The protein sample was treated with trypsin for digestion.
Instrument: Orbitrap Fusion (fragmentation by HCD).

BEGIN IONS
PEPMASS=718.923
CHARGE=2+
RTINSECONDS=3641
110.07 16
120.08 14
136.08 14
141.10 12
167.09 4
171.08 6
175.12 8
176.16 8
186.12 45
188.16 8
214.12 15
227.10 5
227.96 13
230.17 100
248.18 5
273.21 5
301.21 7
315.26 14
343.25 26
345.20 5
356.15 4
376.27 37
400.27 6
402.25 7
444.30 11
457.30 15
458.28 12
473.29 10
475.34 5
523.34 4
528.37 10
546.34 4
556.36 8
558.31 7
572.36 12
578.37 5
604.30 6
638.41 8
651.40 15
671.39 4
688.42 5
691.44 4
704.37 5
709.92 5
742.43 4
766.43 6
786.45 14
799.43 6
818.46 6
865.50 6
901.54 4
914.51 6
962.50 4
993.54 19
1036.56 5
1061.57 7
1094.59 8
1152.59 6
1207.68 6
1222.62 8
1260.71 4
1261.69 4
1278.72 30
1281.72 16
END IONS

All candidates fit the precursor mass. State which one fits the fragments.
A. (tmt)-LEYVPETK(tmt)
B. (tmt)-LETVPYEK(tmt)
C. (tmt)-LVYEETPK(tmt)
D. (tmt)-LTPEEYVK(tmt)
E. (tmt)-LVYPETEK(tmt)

Choice D, (tmt)-LTPEEYVK(tmt). In terms of matched b and y ions, the counts are 4 for A, 4 for B, 4 for C, 10 for D and 4 for E.

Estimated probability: 95%
Fragment annotation:
* 136.08 = Y immonium
* 230.17 = cleaved tag
* 315.26 = a1
* 343.25 = b1
* 356.15 = int. PEE
* 376.27 = y1
* 444.30 = b2
* 475.34 = y2
* 523.34 = b3-H2O
* 638.41 = y3
* 709.92 = prec-H2O^2
* 799.43 = b5
* 962.50 = b6
* 993.54 = y6
* 1061.57 = b7
* 1094.59 = y7